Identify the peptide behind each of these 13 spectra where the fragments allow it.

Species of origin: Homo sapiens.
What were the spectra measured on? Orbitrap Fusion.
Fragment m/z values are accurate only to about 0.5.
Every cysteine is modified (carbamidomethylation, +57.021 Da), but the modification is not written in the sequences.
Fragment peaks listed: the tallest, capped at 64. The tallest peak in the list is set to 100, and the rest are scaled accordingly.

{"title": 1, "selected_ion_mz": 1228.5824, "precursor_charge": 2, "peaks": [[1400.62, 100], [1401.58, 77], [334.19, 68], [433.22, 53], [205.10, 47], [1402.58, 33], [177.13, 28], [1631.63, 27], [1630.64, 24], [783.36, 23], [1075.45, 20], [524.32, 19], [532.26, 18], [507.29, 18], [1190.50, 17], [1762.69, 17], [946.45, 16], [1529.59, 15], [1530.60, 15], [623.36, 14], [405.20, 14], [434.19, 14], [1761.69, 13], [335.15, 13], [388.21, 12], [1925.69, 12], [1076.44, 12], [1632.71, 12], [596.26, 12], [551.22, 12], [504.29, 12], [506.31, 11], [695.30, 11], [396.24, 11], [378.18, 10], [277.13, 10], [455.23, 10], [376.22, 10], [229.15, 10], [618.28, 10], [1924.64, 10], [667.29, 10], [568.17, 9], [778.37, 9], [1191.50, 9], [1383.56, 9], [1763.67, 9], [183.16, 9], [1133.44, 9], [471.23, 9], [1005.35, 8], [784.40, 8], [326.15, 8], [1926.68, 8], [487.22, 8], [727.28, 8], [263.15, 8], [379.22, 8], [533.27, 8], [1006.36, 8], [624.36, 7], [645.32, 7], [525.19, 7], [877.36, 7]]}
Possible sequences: {"GFEVVYMTEPIDEYCVQQLK(+8.01)": "very strong, 99%"}
Matched peaks: 177.13 [a2], 205.10 [b2], 334.19 [b3], 378.18 [y3-H2O], 396.24 [y3], 405.20 [a4], 433.22 [b4], 434.19 [b4 13C], 504.29 [a5], 506.31 [y4-H2O], 507.29 [y4-NH3], 524.32 [y4], 525.19 [y4 13C], 532.26 [b5], 533.27 [b5 13C], 623.36 [y5], 624.36 [y5 13C], 667.29 [a6], 695.30 [b6], 783.36 [y6], 784.40 [y6 13C], 946.45 [y7], 1075.45 [y8], 1076.44 [y8 13C], 1190.50 [y9], 1191.50 [y9 13C], 1383.56 [y11-NH3], 1400.62 [y11], 1401.58 [y11 13C], 1529.59 [y12], 1530.60 [y12 13C], 1630.64 [y13], 1631.63 [y13 13C], 1761.69 [y14], 1762.69 [y14 13C]

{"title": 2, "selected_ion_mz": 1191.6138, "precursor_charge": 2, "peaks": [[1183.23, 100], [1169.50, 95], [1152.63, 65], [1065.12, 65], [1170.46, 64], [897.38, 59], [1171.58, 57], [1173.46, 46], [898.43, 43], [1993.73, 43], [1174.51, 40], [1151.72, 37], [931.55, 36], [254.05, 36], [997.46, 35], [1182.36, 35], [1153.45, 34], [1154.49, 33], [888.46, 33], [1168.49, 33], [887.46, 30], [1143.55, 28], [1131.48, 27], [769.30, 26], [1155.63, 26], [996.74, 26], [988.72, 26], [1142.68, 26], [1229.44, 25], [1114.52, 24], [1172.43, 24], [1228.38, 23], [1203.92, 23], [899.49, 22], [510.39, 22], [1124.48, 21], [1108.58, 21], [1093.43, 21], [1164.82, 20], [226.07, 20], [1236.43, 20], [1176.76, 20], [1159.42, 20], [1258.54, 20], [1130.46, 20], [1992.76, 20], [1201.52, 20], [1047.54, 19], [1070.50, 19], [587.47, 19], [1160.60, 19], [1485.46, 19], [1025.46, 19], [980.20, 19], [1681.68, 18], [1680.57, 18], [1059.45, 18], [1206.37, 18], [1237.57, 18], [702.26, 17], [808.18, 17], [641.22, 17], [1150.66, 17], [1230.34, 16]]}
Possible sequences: unidentified

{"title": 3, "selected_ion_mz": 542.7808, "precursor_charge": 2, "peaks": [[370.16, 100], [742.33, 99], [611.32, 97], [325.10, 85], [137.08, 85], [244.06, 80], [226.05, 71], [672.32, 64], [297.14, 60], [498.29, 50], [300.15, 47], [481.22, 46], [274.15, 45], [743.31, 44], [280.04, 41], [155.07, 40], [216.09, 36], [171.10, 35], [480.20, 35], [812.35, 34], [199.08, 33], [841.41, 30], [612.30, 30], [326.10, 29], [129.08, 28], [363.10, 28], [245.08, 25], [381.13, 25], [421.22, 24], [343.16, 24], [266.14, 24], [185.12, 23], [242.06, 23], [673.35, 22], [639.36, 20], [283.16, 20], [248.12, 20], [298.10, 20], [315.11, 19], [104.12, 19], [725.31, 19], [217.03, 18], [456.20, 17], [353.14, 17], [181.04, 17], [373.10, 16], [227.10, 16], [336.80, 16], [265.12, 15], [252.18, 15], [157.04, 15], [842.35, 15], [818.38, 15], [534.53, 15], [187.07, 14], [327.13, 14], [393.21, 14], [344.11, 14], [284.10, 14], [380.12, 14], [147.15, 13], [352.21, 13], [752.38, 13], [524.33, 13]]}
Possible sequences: {"ENVMLQSQK(+8.01)": "very strong, 99%"}
Matched peaks: 104.12 [imm. M], 137.08 [y1-H2O], 155.07 [y1], 216.09 [a2], 226.05 [b2-H2O], 244.06 [b2], 265.12 [y2-H2O], 266.14 [y2-NH3], 283.16 [y2], 315.11 [a3], 325.10 [b3-H2O], 343.16 [b3], 353.14 [y3-NH3], 370.16 [y3], 421.22 [y7^2], 456.20 [b4-H2O], 498.29 [y4], 611.32 [y5], 612.30 [y5 13C], 725.31 [y6-NH3], 742.33 [y6], 743.31 [y6 13C], 841.41 [y7], 842.35 [y7 13C]

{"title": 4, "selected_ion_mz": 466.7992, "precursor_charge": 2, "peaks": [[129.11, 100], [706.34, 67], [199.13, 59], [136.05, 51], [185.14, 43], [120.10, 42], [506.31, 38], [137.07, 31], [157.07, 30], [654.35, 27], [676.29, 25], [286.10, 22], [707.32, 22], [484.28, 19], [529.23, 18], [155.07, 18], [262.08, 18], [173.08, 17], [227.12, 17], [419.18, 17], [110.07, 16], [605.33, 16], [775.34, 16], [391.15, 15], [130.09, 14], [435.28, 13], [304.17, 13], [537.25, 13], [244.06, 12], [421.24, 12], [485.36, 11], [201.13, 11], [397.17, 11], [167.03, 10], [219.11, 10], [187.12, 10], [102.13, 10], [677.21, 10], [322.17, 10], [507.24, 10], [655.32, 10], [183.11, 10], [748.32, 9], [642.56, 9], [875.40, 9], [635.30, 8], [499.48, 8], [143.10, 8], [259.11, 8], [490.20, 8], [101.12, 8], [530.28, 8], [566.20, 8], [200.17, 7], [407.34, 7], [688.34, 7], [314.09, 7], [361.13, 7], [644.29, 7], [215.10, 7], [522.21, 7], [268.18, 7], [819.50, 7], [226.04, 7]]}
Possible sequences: {"LITVALHR(+10.01)": "very strong, 99%"}
Matched peaks: 110.07 [imm. H], 167.03 [y1-H2O], 185.14 [y1], 199.13 [a2], 227.12 [b2], 304.17 [y2-H2O], 322.17 [y2], 435.28 [y3], 506.31 [y4], 507.24 [y4 13C], 605.33 [y5], 688.34 [y6-H2O], 706.34 [y6], 707.32 [y6 13C], 748.32 [b7], 819.50 [y7]

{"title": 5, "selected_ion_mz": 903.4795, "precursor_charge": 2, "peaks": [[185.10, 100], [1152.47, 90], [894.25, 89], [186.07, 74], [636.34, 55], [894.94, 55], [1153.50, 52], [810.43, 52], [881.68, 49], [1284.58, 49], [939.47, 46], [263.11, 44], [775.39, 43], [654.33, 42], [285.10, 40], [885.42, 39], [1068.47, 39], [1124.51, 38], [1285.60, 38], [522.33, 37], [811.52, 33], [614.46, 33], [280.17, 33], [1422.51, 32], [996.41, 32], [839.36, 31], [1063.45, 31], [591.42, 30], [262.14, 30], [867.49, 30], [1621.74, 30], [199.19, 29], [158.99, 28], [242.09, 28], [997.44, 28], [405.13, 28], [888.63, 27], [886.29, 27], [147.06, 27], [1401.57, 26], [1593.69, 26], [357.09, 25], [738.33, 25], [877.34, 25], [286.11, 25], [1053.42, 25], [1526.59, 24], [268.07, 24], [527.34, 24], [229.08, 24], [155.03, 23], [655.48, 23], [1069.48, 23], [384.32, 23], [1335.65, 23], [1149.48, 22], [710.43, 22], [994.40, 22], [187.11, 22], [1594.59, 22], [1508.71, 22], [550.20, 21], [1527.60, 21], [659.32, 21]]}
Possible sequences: {"IR(+10.01)LESEEEGVPSTAIR(+10.01)": "very strong, 99%"}
Matched peaks: 185.10 [y1], 262.14 [b2-H2O], 263.11 [b2-NH3], 280.17 [b2], 522.33 [b4], 527.34 [b9^2], 636.34 [y6-H2O], 654.33 [y6], 655.48 [y6 13C], 710.43 [a6 or b13-H2O^2], 738.33 [b6], 810.43 [y8], 811.52 [y8 13C], 839.36 [a7], 867.49 [b7], 894.25 [p-H2O^2], 939.47 [y9], 996.41 [b8], 1053.42 [b9], 1068.47 [y10], 1069.48 [y10 13C], 1152.47 [b10], 1153.50 [b10 13C], 1284.58 [y12], 1285.60 [y12 13C], 1508.71 [b14], 1526.59 [y14], 1527.60 [y14 13C], 1621.74 [b15]

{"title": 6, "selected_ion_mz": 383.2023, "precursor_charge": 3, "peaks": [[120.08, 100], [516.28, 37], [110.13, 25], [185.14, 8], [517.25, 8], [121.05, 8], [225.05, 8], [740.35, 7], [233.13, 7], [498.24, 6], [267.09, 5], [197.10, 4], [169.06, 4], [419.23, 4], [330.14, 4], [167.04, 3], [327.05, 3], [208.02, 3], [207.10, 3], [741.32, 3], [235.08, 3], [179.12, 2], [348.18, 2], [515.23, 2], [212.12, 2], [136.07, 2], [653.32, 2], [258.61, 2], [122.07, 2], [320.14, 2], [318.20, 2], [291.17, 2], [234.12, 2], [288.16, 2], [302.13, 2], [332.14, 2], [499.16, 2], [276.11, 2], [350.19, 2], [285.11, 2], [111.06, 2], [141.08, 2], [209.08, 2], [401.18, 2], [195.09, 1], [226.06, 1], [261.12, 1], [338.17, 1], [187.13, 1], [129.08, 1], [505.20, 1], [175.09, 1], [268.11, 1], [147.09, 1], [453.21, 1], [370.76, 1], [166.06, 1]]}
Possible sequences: {"FFLSHPAYR(+10.01)": "very strong, 99%"}
Matched peaks: 110.13 [imm. H], 120.08 [imm. F], 136.07 [imm. Y], 185.14 [y1], 258.61 [y4^2], 267.09 [a2], 330.14 [y2-H2O], 348.18 [y2], 419.23 [y3], 516.28 [y4], 517.25 [y4 13C], 653.32 [y5], 740.35 [y6], 741.32 [y6 13C]

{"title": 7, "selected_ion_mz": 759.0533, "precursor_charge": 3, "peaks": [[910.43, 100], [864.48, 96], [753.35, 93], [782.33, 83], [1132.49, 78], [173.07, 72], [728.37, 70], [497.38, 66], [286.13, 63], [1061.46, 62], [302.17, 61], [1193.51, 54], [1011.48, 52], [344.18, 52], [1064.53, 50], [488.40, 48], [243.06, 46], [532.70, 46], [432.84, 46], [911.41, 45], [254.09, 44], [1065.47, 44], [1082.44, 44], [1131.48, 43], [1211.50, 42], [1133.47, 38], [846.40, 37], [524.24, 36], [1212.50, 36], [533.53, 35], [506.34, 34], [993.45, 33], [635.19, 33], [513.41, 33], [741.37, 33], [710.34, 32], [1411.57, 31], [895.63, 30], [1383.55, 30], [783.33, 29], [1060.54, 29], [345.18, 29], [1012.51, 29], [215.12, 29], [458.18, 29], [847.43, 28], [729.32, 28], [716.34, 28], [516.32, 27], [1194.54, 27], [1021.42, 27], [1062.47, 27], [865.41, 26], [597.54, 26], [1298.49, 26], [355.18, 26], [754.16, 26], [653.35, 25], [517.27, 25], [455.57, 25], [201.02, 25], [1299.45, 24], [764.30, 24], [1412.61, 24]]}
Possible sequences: {"ELR(+10.01)DEEQTAESIK(+8.01)NQMTVK(+8.01)": "very strong, 99%"}
Matched peaks: 215.12 [a2], 243.06 [b2], 254.09 [y2], 355.18 [y3], 432.84 [y7^2], 506.34 [b8^2], 524.24 [b4], 532.70 [y9^2 or b9-H2O^2], 597.54 [y10^2 or b15^3], 653.35 [b5], 716.34 [y18^3], 728.37 [y6], 729.32 [y6 13C], 753.35 [p-H2O^3], 764.30 [b6-H2O], 782.33 [b6], 783.33 [b6 13C], 864.48 [y7], 865.41 [y7 13C], 895.63 [b15^2], 910.43 [b7], 911.41 [b7 13C], 993.45 [b8-H2O], 1011.48 [b17^2 or b8], 1061.46 [b18^2], 1064.53 [y9], 1082.44 [b9], 1193.51 [y10 or b10-H2O], 1211.50 [b10], 1212.50 [b10 13C], 1298.49 [b11], 1299.45 [b11 13C], 1411.57 [b12], 1412.61 [b12 13C]

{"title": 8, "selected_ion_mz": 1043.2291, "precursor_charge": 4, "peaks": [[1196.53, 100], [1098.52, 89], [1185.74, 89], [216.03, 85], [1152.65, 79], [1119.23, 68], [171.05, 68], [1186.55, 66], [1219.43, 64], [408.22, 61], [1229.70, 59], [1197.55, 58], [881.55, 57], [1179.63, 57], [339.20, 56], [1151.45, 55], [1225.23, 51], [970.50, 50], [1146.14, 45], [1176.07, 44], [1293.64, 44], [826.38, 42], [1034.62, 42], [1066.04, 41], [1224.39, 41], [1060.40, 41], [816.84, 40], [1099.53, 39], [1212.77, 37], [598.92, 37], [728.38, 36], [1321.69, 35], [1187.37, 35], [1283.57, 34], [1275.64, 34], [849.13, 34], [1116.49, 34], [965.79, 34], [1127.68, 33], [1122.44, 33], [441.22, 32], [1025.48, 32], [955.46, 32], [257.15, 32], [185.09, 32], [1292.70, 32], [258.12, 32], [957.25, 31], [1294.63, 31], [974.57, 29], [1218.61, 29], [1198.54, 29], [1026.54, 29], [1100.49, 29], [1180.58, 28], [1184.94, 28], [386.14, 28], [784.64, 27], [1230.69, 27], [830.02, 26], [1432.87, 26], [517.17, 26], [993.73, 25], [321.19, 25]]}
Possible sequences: {"GLSQMTTSADTDVDTSK(+8.01)DK(+8.01)TESVTSGPMSPEGSPSK(+8.01)S(+79.97)PSK(+8.01)": "moderate, 80%", "GLSQMTTSADTDVDTSK(+8.01)DK(+8.01)TESVTSGPMSPEGSPS(+79.97)K(+8.01)SPSK(+8.01)": "very weak, 10%"}
These differ only in where the modification sits.
Matched peaks for the leading candidate: 171.05 [b2], 321.19 [y3-H2O], 339.20 [y3], 386.14 [b4], 408.22 [y4-H3PO4], 517.17 [b5], 598.92 [y11^2], 728.38 [y7-H3PO4], 784.64 [y15^2], 826.38 [y7], 830.02 [y17-H3PO4^2], 970.50 [y9], 1060.40 [y30^3], 1098.52 [y11-H3PO4 or y31^3], 1099.53 [y10], 1100.49 [y10 13C], 1122.44 [y32^3], 1151.45 [y33^3], 1184.94 [y34^3], 1196.53 [y11], 1197.55 [y11 13C], 1212.77 [y23^2], 1218.61 [y35^3], 1283.57 [y12], 1432.87 [y28-H3PO4^2]

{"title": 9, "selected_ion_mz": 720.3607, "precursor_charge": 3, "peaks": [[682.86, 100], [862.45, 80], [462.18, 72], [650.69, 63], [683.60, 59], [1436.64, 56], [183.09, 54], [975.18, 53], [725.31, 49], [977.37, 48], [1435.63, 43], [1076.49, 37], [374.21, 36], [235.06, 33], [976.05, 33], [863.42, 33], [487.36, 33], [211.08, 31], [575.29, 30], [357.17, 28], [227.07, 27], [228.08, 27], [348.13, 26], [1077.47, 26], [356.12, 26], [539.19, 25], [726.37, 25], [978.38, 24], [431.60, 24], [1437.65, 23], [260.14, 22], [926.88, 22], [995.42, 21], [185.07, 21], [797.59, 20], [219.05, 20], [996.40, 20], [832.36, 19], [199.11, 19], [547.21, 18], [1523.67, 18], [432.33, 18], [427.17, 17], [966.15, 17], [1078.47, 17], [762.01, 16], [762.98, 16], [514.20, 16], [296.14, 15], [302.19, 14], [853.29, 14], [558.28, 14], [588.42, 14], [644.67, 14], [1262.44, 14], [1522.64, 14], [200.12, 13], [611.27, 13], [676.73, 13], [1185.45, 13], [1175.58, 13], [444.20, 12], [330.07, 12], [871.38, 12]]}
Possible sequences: {"LPPEEASPYVVDHGESGPLR(+10.01)": "very strong, 99%"}
Matched peaks: 183.09 [a2], 185.07 [y1], 211.08 [b2], 219.05 [b4^2], 431.60 [y8^2], 539.19 [y5 or y10^2], 575.29 [y16^3], 588.42 [y11^2], 650.69 [y18^3], 682.86 [y19^3], 725.31 [y7], 726.37 [y7 13C], 762.01 [y14^2], 797.59 [y15^2], 862.45 [y8], 863.42 [y8 13C], 926.88 [y17^2], 975.18 [y18^2], 977.37 [y9], 978.38 [y9 13C], 1076.49 [y10], 1077.47 [y10 13C], 1175.58 [y11], 1435.63 [y13], 1522.64 [y14]

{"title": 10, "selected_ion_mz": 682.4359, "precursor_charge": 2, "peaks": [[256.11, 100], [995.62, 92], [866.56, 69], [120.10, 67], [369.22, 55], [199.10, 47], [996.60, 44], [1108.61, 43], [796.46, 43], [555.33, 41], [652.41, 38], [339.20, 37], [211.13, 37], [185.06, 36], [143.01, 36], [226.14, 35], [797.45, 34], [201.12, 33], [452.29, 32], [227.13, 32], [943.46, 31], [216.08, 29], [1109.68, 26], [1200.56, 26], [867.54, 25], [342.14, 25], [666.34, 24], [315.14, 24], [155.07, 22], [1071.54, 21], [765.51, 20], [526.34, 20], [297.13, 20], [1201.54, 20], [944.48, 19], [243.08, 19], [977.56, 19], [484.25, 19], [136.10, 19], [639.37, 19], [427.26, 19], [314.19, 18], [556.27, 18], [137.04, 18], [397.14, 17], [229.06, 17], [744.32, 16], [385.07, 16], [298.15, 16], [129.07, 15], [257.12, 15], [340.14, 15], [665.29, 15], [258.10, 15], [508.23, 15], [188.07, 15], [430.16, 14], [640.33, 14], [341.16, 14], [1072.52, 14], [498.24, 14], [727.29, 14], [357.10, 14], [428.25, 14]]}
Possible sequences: {"AALLETLSLLLAK(+8.01)": "very strong, 99%"}
Matched peaks: 143.01 [b2], 155.07 [y1], 226.14 [y2], 256.11 [b3], 339.20 [y3], 369.22 [b4], 452.29 [y4], 498.24 [b5], 555.33 [y10^2], 652.41 [y6], 765.51 [y7], 866.56 [y8], 867.54 [y8 13C], 977.56 [y9-H2O], 995.62 [y9], 996.60 [y9 13C], 1108.61 [y10], 1109.68 [y10 13C]

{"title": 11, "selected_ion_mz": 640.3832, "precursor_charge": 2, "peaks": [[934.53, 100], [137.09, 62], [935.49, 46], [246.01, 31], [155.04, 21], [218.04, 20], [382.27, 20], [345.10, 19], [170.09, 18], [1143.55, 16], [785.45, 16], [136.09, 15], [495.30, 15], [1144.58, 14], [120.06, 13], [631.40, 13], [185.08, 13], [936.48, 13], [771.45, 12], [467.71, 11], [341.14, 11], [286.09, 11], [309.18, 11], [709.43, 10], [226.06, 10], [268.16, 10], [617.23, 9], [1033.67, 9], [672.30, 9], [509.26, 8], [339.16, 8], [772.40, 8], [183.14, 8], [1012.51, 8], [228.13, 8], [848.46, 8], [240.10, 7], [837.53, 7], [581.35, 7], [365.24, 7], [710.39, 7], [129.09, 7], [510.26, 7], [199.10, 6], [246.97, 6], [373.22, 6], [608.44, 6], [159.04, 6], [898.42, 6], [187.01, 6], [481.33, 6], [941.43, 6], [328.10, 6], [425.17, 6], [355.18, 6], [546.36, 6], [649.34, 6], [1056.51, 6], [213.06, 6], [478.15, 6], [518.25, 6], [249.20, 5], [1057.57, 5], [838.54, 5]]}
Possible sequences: {"K(+8.01)SDGIYIINLK(+8.01)": "very strong, 99%"}
Matched peaks: 136.09 [imm. Y], 137.09 [y1-H2O], 155.04 [y1], 268.16 [y2], 339.16 [b3], 365.24 [y3-NH3], 382.27 [y3], 481.33 [a5], 495.30 [y4], 509.26 [b5], 608.44 [y5], 631.40 [p-H2O^2], 672.30 [b6], 771.45 [y6], 785.45 [b7], 898.42 [b8], 941.43 [y8], 1012.51 [b9], 1056.51 [y9], 1143.55 [y10], 1144.58 [y10 13C]

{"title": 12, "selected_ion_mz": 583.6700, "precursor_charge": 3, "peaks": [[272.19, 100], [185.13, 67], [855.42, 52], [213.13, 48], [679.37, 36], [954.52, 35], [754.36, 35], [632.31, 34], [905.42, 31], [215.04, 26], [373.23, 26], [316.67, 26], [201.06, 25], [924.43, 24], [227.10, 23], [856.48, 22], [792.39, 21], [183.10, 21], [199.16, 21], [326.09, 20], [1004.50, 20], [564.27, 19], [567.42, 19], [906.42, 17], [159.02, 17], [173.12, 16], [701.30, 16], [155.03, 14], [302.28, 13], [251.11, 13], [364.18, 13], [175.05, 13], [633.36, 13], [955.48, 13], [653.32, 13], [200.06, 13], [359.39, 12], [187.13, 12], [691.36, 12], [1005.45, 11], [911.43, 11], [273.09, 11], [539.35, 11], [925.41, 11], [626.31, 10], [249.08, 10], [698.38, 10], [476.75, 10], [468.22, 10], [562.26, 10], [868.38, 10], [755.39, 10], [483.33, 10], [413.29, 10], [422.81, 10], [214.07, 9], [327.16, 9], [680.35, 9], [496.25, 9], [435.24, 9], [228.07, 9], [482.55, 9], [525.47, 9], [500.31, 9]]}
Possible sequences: {"K(+8.01)MNLHLVLIDELHR(+10.01)": "very strong, 98%"}
Matched peaks: 185.13 [y1], 251.11 [b2-NH3], 316.67 [b5^2], 364.18 [b3-H2O], 373.23 [b6^2 or y9^3], 422.81 [b7^2], 435.24 [y3], 564.27 [y4], 632.31 [b5], 633.36 [b5 13C], 679.37 [y5], 680.35 [y5 13C], 792.39 [y6], 905.42 [y7], 906.42 [y7 13C], 1004.50 [y8], 1005.45 [y8 13C]

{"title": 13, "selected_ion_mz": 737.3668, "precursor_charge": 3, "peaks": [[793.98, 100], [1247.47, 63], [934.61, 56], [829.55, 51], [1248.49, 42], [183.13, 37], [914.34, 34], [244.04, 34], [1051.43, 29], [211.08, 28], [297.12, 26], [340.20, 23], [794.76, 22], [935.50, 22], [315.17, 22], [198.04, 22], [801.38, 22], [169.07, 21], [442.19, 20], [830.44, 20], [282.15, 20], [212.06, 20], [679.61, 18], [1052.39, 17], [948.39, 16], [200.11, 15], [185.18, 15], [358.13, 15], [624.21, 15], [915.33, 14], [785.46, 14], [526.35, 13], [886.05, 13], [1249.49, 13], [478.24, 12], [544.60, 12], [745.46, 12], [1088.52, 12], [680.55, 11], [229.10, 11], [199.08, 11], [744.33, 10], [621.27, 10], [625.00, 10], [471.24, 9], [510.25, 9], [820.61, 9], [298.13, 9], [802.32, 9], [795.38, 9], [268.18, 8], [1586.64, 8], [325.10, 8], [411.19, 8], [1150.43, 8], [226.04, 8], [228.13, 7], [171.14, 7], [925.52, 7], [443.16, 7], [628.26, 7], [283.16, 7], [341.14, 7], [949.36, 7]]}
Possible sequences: {"EGGVPLAPNQPVHGTQADQER(+10.01)": "very strong, 99%"}
Matched peaks: 169.07 [b2-H2O], 185.18 [y1], 226.04 [b3-H2O], 244.04 [b3], 297.12 [y2-NH3], 325.10 [b4-H2O], 442.19 [y3], 443.16 [y3 13C], 526.35 [y9^2], 624.21 [b7 or y11^2], 628.26 [y5], 745.46 [y13^2], 793.98 [y14^2], 829.55 [y15^2], 886.05 [y16^2], 914.34 [y8], 915.33 [y8 13C], 925.52 [y17-H2O^2], 934.61 [y17^2], 1051.43 [y9], 1052.39 [y9 13C], 1150.43 [y10], 1247.47 [y11], 1248.49 [y11 13C], 1586.64 [y14]